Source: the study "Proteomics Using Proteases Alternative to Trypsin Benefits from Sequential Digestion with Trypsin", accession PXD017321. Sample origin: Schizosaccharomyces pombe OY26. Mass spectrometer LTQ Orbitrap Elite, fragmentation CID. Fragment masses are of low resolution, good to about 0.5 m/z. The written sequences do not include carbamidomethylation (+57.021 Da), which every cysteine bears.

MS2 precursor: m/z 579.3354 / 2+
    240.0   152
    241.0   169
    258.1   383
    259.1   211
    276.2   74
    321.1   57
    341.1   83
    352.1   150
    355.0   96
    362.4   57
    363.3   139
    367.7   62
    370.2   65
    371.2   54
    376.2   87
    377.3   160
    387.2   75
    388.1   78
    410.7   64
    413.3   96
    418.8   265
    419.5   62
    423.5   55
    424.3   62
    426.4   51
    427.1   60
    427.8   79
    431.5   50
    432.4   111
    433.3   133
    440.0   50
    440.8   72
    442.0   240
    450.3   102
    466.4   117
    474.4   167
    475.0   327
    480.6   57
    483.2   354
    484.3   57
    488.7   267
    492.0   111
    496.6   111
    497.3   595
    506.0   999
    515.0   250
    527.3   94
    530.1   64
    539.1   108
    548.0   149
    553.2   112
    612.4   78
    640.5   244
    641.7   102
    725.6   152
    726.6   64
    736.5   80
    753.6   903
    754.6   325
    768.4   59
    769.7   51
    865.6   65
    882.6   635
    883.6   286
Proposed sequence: RKKNLIEQE
Assignment confidence: near certain
Mods: none | Calculated monoisotopic mass: 1156.6564 Da | Precursor error: -0.1 ppm | Explained intensity: 39% | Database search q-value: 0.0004 | Species: Schizosaccharomyces pombe | Observed mass: 1156.656 Da
Peak assignments:
506.0 → b(8)++
753.6 → b(6)
882.6 → b(7)
754.6 → b(6) M+1
883.6 → b(7) M+1
640.5 → b(5)
641.7 → b(5) M+1
413.3 → b(3)
527.3 → b(4)
736.5 → b(6)-NH3
612.4 → a(5)
388.1 → y(3)-NH3
387.2 → y(3)-H2O
276.2 → y(2)
865.6 → b(7)-NH3